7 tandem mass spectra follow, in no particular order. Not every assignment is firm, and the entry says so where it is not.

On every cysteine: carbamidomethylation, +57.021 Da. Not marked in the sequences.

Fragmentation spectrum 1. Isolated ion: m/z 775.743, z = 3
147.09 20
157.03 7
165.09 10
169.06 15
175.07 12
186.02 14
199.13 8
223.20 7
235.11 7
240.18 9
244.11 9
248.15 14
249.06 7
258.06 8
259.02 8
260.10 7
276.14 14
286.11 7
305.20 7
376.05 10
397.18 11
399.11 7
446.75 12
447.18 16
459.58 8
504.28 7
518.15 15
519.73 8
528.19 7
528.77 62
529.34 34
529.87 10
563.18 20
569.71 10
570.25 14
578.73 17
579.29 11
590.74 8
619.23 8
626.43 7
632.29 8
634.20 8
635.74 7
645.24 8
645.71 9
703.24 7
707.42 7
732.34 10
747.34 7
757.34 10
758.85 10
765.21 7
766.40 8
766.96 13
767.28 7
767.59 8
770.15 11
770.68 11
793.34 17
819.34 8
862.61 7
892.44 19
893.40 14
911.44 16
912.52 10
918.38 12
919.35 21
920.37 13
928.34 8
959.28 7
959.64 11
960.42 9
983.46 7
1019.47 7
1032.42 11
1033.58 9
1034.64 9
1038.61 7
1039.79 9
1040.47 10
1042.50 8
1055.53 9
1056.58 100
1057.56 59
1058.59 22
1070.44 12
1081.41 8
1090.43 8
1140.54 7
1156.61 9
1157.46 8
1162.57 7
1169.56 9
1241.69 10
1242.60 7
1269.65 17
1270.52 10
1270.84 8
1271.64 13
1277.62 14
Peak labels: 147.09 -> y1 +K, 248.15 -> y2 +T, 504.28 -> y4 +E[Methyl]L, 619.23 -> y5 +D, 1056.58 -> y9, 1169.56 -> y10 +L, 1070.44 -> y18^2, 186.02 -> b2 +GQ, 793.34 -> b7, 397.18 -> b7^2, 892.44 -> b8 +V, 446.75 -> b8^2, 1055.53 -> b9 +Y, 1156.61 -> b10 +T, 578.73 -> b10^2, 1269.65 -> b11 +L, 732.34 -> b13^2 +PP, 911.44 -> b16^2 +SRD, 1039.79 -> b18^2 +E[Methyl]L, 169.06 -> b2-17, 766.96 -> y13^2 or b14-18^2, 1057.56 -> y9 13C, 1157.46 -> b10 13C, 1270.52 -> b11 13C
Sequence: GQPREPQVYTLPPSRDE[Methyl]LTK (confidence 80%) or something else (confidence 20%)

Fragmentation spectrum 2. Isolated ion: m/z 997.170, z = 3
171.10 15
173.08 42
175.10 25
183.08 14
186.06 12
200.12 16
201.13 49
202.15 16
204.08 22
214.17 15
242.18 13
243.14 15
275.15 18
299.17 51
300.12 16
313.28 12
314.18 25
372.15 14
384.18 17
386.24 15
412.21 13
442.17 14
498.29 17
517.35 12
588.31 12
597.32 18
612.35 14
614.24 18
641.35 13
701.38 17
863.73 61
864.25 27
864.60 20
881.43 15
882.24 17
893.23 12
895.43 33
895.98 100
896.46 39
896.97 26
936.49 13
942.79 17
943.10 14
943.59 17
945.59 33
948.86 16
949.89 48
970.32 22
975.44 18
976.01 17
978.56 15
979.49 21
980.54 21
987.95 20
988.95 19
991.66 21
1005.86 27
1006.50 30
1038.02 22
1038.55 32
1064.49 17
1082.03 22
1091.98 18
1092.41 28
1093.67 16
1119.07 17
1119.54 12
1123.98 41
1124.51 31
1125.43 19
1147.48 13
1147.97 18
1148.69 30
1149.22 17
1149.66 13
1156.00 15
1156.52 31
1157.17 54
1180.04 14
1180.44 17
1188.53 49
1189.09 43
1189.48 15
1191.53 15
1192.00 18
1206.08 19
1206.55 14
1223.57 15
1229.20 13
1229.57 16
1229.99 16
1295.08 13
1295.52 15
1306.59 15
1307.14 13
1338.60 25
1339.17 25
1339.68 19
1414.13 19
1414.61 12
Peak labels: 175.10 -> y1 +R, 896.46 -> y8, 895.98 -> y15^2, 945.59 -> y16^2 +V, 1038.02 -> y18^2 +NA, 1123.98 -> y20^2 +GD, 1188.53 -> y21^2 +E, 1295.52 -> y23^2 +NV, 863.73 -> y23^3, 1338.60 -> y24^2 +S, 201.13 -> b2 +SL, 314.18 -> b3 +L, 614.24 -> b6 +SNV, 1148.69 -> y10-18, 183.08 -> b2-18, 498.29 -> b5-17, 597.32 -> b6-17, 173.08 -> a2
Sequence: SLLSNVEGDNAVPM[Oxidation]QHN[Deamidated]NRPTQPLKGR (confidence 40%) or SLLSNVEGDNAVPM[Oxidation]QHNN[Deamidated]RPTQPLKGR (confidence 30%) or SLLSNVEGDNAVPM[Oxidation]Q[Deamidated]HNNRPTQPLKGR (confidence 15%) or something else (confidence 15%)

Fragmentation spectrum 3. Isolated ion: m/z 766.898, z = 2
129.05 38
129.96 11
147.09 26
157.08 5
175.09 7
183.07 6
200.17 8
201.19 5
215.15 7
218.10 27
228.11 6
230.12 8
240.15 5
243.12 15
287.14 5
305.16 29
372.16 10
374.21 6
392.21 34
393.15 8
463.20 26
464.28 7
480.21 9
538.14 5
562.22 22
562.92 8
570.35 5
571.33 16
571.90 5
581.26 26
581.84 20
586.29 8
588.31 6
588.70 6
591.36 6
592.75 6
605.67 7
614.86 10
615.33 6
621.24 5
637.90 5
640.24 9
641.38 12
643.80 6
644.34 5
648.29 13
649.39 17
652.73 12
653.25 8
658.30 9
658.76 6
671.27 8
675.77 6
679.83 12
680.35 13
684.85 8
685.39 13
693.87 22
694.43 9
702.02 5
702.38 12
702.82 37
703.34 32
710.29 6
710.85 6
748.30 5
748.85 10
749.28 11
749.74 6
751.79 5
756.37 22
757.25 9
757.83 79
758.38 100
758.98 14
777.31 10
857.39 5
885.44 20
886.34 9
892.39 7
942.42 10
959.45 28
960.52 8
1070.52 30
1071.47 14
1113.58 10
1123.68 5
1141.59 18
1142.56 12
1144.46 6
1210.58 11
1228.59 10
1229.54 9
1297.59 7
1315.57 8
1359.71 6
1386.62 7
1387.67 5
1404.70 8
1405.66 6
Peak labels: no assignments
Sequence: none found

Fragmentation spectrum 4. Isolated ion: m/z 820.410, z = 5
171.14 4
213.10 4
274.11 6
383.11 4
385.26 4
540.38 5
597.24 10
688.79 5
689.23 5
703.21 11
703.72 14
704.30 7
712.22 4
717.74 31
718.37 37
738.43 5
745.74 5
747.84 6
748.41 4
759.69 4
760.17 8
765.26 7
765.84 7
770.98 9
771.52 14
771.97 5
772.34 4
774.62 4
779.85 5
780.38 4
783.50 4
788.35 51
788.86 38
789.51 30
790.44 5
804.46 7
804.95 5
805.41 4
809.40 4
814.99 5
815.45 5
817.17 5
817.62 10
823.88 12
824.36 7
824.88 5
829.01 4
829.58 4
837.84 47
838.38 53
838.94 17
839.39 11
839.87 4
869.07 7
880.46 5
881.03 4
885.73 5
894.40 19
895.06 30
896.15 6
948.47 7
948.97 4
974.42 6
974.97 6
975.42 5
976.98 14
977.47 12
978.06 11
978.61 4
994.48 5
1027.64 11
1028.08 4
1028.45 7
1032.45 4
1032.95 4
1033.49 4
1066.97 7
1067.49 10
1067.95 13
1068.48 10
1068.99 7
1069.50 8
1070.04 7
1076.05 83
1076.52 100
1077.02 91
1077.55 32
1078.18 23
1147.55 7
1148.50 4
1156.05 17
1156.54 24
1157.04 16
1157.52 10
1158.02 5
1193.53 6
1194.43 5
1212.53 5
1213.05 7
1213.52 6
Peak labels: 385.26 -> y3 +PIR, 1027.64 -> y17^2, 1076.52 -> y18^2 +P, 717.74 -> y18^3, 1156.54 -> y19^2 +C, 1077.02 -> y28^3, 1193.53 -> b12, 703.72 -> b14^2 +PD, 838.38 -> b17^2 +LGV, 894.40 -> b18^2 +L, 597.24 -> b7 or b12^2, 788.35 -> b16^2 or b23^3, 976.98 -> y16^2 or b28-18^3, 1194.43 -> b12 13C
Sequence: KAPDAGGCLHADPDLGVLCPTGCQLQE[Methyl]ALLQQERPIR (confidence 20%) or KAPDAGGCLHADPDLGVLCPTGCQLQEALLQQE[Methyl]RPIR (confidence 10%) or KAPDAGGCLHADPDLGVLCPTGCQLQEALLQQER[Methyl]PIR (confidence 5%) or something else (confidence 65%)

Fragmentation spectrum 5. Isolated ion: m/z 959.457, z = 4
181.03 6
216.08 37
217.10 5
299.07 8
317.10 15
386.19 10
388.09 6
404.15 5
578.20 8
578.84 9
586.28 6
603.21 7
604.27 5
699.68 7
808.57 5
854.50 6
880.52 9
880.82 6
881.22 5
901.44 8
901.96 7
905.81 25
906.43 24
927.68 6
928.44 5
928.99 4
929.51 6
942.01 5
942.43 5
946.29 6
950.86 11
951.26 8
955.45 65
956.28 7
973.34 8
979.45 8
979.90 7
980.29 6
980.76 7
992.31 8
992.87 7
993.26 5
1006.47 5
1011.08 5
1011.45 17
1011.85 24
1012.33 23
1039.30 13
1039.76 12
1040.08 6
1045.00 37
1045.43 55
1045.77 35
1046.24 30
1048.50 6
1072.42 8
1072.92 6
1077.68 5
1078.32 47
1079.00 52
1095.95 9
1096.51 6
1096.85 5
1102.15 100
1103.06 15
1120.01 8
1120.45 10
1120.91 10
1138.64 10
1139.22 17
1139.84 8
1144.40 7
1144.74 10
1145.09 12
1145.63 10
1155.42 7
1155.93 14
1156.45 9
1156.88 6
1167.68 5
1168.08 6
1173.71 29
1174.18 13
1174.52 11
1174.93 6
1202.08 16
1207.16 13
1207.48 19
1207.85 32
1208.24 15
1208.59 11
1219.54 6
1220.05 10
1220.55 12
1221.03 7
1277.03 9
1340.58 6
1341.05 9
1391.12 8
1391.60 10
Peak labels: 979.90 -> y18^2, 1048.50 -> y19^2 +H, 1120.45 -> y21^2 +GS, 1155.93 -> y22^2 +A, 1220.55 -> y23^2 +Q, 1277.03 -> y24^2 +I, 1341.05 -> y25^2 +Q, 1391.60 -> y26^2 +T, 1078.32 -> y31^3, 1102.15 -> y32^3 +A, 1144.74 -> y33^3 +Q, 1173.71 -> y34^3 +S, 1207.48 -> y35^3 +T, 216.08 -> b2 +SQ, 317.10 -> b3 +T, 404.15 -> b4 +S, 603.21 -> b6 +QA, 1155.42 -> b12, 578.20 -> b12^2, 299.07 -> b3-18, 386.19 -> b4-18, 586.28 -> b6-17, 1011.85 -> y29^3 or b29-18^3, 1045.00 -> b21-18^2 or y30^3
Sequence: SQTSQAVTGGHTQIQAGSHTETVEQDRSQ[Deamidated]TVSHGGAR (confidence 50%) or SQTSQAVTGGHTQIQAGSHTETVEQ[Deamidated]DRSQTVSHGGAR (confidence 10%) or SQTSQAVTGGHTQIQAGSHTETVEQDRSQTVSHGGAR picked at isotope +1 (confidence 5%) or something else (confidence 35%)

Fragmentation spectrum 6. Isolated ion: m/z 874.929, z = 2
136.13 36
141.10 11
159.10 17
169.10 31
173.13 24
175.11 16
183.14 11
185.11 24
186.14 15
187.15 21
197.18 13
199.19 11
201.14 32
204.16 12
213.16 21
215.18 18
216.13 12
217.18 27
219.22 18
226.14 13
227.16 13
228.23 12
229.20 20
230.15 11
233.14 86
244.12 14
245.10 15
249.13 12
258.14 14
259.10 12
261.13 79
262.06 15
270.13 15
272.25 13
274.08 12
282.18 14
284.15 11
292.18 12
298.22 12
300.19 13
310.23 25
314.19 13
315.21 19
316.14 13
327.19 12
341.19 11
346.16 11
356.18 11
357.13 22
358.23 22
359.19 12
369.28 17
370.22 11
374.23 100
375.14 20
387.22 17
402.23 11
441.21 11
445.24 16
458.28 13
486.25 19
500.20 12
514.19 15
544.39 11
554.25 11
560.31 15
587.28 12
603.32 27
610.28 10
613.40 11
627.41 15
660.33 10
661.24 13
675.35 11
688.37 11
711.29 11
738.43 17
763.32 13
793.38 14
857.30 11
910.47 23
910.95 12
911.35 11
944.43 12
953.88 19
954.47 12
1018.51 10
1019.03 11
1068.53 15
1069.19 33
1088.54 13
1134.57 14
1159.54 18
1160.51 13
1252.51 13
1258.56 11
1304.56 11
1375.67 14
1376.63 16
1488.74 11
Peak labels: 217.18 -> y2 +VV, 603.32 -> y5 +KEE, 1304.56 -> y11, 1375.67 -> y12 +A, 1488.74 -> y13 +L, 261.13 -> b2 +M[Oxidation]L, 374.23 -> b3 +L, 445.24 -> b4 +A, 560.31 -> b5 +D, 688.37 -> b6 +Q, 199.19 -> y2-18, 356.18 -> b3-18, 233.14 -> a2, 660.33 -> a6, 346.16 -> y3 or a3, 159.10 -> immonium W, 375.14 -> b3 13C
Sequence: M[Oxidation]LLADQGQSWKEEVV (confidence 99%)

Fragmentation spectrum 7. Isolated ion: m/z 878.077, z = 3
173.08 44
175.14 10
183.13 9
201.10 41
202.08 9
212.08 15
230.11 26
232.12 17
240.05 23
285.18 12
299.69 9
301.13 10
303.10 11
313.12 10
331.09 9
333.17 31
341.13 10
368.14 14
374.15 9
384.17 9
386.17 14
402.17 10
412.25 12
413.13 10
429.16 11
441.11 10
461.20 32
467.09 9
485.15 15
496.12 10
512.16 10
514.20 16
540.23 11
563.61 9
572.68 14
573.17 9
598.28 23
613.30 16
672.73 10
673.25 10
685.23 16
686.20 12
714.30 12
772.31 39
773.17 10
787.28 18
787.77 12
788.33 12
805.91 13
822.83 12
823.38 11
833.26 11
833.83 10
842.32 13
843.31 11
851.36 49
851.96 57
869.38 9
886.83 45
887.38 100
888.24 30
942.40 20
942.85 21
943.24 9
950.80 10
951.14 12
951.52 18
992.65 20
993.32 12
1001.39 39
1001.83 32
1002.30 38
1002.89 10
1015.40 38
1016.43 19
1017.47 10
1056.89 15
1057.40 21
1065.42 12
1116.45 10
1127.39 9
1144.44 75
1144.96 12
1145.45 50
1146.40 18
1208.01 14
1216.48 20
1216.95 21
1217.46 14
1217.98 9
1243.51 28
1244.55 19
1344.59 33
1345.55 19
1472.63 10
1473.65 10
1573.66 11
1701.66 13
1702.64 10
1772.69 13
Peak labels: 175.14 -> y1 +R, 232.12 -> y2 +G, 333.17 -> y3 +T, 461.20 -> y4 +Q, 598.28 -> y5 +H, 299.69 -> y5^2, 685.23 -> y6 +S, 772.31 -> y7 +S, 887.38 -> y8 +D, 1015.40 -> y9 +Q, 1144.44 -> y10 +E, 572.68 -> y10^2, 1243.51 -> y11 +V, 1344.59 -> y12 +T, 672.73 -> y12^2, 1472.63 -> y13 +Q, 1573.66 -> y14 +T, 787.28 -> y14^2, 822.83 -> y15^2 +A, 1701.66 -> y16 +G, 851.36 -> y16^2, 1772.69 -> y17 +A, 886.83 -> y17^2, 951.14 -> y18^2 +Q, 1001.39 -> y19^2 +T, 1065.42 -> y20^2 +Q, 1116.45 -> y21^2 +T, 1144.96 -> y22^2 +G, 1216.48 -> y24^2 +GS, 201.10 -> b2 +VT, 402.17 -> b5 +GSG, 869.38 -> y8-18, 1127.39 -> y10-17, 183.13 -> b2-18, 384.17 -> b5-18, 613.30 -> b7-18, 714.30 -> b8-18, 173.08 -> a2, 230.11 -> a3, 374.15 -> a5, 842.32 -> b9-18 or y16-18^2, 773.17 -> y7 13C, 888.24 -> y8 13C, 1016.43 -> y9 13C, 1244.55 -> y11 13C, 1345.55 -> y12 13C, 1473.65 -> y13 13C, 1702.64 -> y16 13C
Sequence: VTGSGTQTQAGATQTVEQDSSHQTGR (confidence 99%)

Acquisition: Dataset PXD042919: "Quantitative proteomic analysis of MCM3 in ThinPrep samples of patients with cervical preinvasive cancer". Source organism: Homo sapiens. Pilot clinical proteomics study testing whether proteins measured in residual ThinPrep cervical cytology samples (notably MCM3 and EVPL) can discriminate women with no lesion (NILM), ASC-US and low-grade lesion or worse (≥LSIL). These runs are the label-free DDA shotgun analyses of individual patient ThinPrep samples, measured in monthly batches on two Orbitrap instruments; targeted PRM was used for quantification. Digest: trypsin. Fragment masses are of low resolution, good to about 0.5 m/z.